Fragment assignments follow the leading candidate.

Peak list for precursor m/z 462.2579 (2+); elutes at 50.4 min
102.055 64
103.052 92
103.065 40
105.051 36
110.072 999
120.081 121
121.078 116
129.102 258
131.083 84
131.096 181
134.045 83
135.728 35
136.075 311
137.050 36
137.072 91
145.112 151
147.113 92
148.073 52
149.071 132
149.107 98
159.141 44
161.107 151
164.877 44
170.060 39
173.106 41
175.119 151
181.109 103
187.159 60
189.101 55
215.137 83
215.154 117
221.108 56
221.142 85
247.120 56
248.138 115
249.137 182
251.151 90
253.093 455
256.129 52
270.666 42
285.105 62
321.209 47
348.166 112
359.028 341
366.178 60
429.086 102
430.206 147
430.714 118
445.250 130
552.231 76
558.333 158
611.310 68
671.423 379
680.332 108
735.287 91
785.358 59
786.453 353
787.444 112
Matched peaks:
175.119 y1 +R
445.250 y4 +GNV
558.333 y5 +I
671.423 y6 +I
786.453 y7 +D
253.093 b2 +HD
366.178 b3 +I
348.166 b3-H2O
110.072 H immonium
Best hit: HDIIGNVR
Reliability: very strong, 99%
Mods: none | Backbone bonds with an ion: 5 of 7 | Protein: alanine--glyoxylate transaminase (LOC112287430, A9RWB7) | Protein's organism: Physcomitrium patens | Precursor neutral mass: 922.501 Da | Stretches of unproven order: G5-V7

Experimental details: Material from Physcomitrium patens was analysed. Protein digestion was performed with trypsin. Acquired on Q Exactive with HCD.